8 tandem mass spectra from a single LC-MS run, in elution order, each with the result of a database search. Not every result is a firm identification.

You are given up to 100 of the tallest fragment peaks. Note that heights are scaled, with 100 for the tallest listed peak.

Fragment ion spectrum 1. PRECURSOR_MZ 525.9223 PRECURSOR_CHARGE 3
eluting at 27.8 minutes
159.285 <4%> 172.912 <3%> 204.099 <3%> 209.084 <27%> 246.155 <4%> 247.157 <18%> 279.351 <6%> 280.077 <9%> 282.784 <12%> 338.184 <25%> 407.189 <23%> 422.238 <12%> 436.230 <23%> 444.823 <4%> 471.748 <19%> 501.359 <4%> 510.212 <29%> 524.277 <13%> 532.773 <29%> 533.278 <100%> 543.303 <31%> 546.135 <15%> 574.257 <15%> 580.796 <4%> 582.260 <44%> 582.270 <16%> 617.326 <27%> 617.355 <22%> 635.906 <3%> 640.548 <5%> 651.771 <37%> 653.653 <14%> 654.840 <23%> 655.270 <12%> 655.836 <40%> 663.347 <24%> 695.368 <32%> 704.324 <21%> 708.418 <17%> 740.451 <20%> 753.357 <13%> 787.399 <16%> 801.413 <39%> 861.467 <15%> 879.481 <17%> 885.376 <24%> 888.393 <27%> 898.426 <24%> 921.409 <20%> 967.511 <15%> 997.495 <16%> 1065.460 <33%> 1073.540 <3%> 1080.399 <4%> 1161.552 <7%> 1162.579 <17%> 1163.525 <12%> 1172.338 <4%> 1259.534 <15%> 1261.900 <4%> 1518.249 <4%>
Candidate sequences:
1) AVDKPPS(+79.97)PSPIEMK (prob. 80%)
2) AVDKPPSPS(+79.97)PIEMK (prob. 10%)
The peaks do not settle the modification site.
Observed mass: 1574.745 Da
Fragment matches for the leading candidate:
801.413,y7
1065.460,y9
532.773,y10-H3PO4 2+
617.326,y5
407.189,y3
204.099,y3 2+

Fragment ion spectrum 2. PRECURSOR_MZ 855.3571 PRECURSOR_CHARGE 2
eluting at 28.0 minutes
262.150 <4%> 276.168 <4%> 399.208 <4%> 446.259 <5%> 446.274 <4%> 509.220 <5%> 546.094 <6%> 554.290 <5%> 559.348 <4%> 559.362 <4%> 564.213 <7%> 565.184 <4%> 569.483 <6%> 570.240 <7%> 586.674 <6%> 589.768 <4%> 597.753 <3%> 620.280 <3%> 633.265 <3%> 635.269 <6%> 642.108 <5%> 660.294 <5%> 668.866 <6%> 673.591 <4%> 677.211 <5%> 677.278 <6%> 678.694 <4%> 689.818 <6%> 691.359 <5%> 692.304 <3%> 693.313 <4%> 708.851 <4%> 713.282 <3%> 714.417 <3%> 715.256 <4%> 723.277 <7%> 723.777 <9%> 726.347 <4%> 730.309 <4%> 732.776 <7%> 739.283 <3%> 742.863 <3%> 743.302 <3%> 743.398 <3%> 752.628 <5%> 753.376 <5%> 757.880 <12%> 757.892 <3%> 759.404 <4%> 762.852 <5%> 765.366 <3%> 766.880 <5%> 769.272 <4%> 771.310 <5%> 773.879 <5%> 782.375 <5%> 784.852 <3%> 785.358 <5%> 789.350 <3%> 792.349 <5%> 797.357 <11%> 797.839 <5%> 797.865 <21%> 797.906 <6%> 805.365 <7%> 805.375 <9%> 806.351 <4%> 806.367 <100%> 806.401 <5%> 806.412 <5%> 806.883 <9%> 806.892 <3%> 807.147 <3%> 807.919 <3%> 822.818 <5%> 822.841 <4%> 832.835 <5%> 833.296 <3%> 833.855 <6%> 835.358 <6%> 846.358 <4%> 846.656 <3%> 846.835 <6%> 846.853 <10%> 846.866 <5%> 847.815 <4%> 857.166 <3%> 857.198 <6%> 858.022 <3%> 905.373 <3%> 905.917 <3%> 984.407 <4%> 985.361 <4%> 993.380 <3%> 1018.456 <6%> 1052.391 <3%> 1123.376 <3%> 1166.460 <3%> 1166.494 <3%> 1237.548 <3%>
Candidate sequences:
1) DLESTS(+79.97)RDS(+79.97)LALDK (prob. 50%)
2) DLEST(+79.97)SRDS(+79.97)LALDK (prob. 25%)
3) DLES(+79.97)TSRDS(+79.97)LALDK (prob. 15%)
The peaks do not settle the modification site.
Observed mass: 1708.700 Da
Fragment matches for the leading candidate:
806.367,p-H3PO4 2+
446.259,y4
797.839,y13 2+
559.348,y5
726.347,y6
846.358,p-H2O 2+
633.265,y10 2+
743.398,y7-H3PO4

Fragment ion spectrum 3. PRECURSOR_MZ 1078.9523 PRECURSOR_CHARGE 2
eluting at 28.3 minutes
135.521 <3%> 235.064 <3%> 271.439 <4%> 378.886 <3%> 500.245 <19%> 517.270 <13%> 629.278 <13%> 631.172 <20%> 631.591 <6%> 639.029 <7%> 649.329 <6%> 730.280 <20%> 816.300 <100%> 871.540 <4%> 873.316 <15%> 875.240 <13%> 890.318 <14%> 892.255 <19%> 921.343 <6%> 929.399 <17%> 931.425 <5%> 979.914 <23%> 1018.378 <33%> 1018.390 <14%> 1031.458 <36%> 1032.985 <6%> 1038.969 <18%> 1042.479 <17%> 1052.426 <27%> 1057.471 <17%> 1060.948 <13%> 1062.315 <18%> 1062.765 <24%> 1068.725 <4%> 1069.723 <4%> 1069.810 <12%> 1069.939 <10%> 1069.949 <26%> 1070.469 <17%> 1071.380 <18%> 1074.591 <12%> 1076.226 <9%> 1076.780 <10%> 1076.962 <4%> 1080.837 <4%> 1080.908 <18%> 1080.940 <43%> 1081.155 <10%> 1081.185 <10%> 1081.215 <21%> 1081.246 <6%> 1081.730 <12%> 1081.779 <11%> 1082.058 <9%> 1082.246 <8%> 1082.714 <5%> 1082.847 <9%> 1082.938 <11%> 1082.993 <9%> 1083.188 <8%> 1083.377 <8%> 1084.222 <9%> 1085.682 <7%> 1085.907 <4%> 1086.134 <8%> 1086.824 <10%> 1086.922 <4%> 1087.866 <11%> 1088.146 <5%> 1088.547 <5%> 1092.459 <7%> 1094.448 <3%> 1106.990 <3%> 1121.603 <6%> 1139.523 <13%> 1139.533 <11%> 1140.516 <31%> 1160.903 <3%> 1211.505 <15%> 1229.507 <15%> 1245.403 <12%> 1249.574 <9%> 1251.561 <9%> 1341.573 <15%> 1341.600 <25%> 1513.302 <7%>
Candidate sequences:
1) LSDTTEY(+79.97)QPILSSY(+79.97)SHR (prob. 85%)
Explained intensity: 25%
Bond coverage: 5 of 16
Observed mass: 2155.890 Da
Fragment matches:
816.300,y6
1018.378,b8
1069.949,p-H2O 2+
1341.600,b11
929.399,y7
1042.479,y8
1211.505,b10-NH3
890.318,b7
629.278,b6-H2O
1139.523,y9
1249.574,y10-H2O

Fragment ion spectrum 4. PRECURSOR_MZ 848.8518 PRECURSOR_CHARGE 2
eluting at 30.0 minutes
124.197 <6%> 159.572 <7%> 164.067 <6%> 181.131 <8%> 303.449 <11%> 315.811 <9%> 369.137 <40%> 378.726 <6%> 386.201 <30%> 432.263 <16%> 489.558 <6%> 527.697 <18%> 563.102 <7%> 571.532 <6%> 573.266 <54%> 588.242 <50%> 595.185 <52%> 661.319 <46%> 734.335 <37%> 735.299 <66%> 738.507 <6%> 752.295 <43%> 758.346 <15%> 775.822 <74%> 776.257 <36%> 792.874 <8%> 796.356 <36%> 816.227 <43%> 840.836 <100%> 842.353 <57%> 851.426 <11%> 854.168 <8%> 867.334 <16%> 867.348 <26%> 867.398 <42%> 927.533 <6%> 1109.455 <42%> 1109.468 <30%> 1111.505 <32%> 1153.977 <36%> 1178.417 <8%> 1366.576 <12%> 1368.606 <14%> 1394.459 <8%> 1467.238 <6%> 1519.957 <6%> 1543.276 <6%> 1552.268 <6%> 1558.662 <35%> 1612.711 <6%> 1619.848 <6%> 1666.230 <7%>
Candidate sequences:
1) AMQEQLENY(+79.97)DFTK (prob. 85%)
Explained intensity: 10%
Bond coverage: 3 of 12
Observed mass: 1695.689 Da
Fragment matches:
588.242,b5
1109.455,y8
867.334,y6
1366.576,y10

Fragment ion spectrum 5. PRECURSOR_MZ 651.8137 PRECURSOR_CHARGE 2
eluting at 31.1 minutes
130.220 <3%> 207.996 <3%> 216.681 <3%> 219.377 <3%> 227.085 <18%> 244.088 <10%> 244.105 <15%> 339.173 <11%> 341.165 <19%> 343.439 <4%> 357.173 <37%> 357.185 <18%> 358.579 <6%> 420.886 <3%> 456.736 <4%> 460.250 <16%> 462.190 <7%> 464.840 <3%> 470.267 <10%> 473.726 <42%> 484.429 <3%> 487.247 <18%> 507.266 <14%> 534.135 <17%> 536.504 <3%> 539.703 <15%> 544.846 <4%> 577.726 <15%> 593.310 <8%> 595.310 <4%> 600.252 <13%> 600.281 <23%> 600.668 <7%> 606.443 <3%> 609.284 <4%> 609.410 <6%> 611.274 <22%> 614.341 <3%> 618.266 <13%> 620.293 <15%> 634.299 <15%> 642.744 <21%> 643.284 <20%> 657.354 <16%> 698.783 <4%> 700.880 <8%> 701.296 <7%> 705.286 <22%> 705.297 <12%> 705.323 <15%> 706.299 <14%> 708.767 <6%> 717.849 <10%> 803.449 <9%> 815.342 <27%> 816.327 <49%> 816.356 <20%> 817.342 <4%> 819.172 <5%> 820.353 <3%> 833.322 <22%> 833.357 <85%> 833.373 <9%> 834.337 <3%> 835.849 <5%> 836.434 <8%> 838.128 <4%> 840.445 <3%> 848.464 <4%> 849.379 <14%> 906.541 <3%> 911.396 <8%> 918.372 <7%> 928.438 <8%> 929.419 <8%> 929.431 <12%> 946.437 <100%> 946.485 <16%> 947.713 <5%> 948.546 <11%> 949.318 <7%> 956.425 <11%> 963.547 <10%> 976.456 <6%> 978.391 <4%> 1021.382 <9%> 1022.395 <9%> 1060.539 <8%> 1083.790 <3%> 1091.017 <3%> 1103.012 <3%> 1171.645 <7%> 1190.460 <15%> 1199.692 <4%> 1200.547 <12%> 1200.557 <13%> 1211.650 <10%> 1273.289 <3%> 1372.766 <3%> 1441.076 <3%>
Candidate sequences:
1) NEIIQSY(+79.97)LSR (prob. 90%)
Explained intensity: 37%
Bond coverage: 5 of 9
Observed mass: 1301.613 Da
Fragment matches:
946.437,y7
833.357,y6
816.327,y6-NH3
473.726,y7 2+
357.173,b3
815.342,y6-H2O
643.284,p-NH3 2+
600.252,y4-H2O
618.266,y4
705.297,y5
339.173,b3-H2O
470.267,b4
244.088,b2
928.438,y7-H2O
929.419,y7-NH3

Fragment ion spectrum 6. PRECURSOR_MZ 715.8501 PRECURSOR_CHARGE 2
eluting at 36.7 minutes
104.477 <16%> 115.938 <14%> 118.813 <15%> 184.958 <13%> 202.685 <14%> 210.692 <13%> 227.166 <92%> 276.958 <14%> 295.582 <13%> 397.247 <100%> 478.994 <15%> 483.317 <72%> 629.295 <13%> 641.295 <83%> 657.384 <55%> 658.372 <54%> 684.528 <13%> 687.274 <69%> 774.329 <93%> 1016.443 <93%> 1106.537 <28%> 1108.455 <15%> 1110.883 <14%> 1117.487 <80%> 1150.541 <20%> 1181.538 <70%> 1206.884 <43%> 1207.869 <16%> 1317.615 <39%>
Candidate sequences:
1) LISTLENLY(+79.97)ER (prob. 90%)
Explained intensity: 39%
Bond coverage: 4 of 10
Observed mass: 1429.686 Da
Fragment matches:
397.247,b4-H2O
774.329,y5
1016.443,y7
1117.487,y8
657.384,b6
1317.615,y10

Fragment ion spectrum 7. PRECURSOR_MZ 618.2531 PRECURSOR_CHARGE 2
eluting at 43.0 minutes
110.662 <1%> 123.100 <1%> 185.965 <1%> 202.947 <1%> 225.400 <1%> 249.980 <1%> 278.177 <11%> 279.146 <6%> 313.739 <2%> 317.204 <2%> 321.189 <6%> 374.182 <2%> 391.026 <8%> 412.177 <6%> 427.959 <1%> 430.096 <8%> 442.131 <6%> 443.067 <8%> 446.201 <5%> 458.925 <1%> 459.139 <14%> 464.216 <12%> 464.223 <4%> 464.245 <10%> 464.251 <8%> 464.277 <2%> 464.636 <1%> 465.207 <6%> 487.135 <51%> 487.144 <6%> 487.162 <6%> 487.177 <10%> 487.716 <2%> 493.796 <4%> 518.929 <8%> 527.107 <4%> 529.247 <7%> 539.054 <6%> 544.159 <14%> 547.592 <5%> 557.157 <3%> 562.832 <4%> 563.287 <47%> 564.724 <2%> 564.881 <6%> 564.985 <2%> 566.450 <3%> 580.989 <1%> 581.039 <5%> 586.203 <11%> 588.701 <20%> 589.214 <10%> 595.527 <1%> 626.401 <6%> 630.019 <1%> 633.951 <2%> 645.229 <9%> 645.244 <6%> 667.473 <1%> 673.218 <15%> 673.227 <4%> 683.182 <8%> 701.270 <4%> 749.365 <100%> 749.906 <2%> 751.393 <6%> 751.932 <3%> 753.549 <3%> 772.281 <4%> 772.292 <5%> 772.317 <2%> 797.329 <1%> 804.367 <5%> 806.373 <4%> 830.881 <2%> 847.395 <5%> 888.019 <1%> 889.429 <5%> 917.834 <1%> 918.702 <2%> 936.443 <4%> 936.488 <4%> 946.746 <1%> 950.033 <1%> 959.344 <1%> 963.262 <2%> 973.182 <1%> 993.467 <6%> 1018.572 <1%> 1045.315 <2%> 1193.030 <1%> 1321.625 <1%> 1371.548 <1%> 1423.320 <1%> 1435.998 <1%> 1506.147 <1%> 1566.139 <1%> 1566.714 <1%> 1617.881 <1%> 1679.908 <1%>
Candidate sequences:
1) Y(+79.97)GWWVGEMK (prob. 90%)
Explained intensity: 40%
Bond coverage: 3 of 8
Observed mass: 1234.492 Da
Fragment matches:
749.365,y6
487.135,b3
563.287,y5
673.218,b4
459.139,a3
464.216,y4
446.201,y4-H2O
772.281,b5

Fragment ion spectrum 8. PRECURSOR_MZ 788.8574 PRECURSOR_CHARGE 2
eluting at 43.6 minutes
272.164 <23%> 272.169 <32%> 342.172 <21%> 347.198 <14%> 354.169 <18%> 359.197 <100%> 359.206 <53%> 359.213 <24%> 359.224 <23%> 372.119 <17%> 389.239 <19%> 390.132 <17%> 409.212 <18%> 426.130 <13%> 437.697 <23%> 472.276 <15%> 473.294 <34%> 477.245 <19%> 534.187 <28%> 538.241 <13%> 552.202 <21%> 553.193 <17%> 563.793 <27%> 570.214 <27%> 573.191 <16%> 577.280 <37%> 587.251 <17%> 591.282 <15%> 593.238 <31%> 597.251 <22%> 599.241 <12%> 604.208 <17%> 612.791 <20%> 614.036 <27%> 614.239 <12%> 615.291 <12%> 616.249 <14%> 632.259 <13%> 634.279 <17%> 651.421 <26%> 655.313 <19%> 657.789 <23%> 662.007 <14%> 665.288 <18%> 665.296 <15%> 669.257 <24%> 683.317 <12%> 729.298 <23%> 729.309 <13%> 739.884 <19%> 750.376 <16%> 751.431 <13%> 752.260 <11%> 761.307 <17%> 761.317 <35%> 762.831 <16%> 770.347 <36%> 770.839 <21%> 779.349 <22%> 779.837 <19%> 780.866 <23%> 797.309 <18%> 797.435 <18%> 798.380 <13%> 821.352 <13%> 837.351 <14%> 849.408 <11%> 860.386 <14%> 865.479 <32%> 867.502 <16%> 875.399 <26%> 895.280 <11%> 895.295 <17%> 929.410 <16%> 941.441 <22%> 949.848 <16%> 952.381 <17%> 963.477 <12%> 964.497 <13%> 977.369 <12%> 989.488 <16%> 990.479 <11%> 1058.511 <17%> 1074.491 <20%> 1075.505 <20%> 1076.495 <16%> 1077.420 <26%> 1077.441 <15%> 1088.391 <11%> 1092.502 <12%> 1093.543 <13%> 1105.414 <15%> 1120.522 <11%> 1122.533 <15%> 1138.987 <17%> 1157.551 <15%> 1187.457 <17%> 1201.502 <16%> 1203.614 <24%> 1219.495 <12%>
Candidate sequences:
1) (-17.03)-QLEMENS(+79.97)PLLSPR (prob. 99%)
Explained intensity: 20%
Bond coverage: 8 of 12
Observed mass: 1575.700 Da
Fragment matches:
359.206,y3
865.479,y8-H3PO4
272.169,y2
1077.420,a9
342.172,y3-NH3
1074.491,y9-H2O
779.837,p-H2O 2+
797.309,b7-H3PO4
354.169,b3
895.295,b7
1201.502,b10-NH3
472.276,y4
1105.414,b9
751.431,y7-H3PO4
538.241,y9-NH3 2+
614.239,b5
963.477,y8
1092.502,y9
1088.391,b9-NH3
849.408,y7
1120.522,b10-H3PO4

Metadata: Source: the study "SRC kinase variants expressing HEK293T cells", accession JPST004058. The sample was obtained from Homo sapiens. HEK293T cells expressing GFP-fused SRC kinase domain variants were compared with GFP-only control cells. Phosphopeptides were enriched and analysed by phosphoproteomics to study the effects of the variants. Conditions of this sample: strain: HEK293T; material: cell lysate; extract: TiO2 phosphopeptide enrichment. Protease used: trypsin.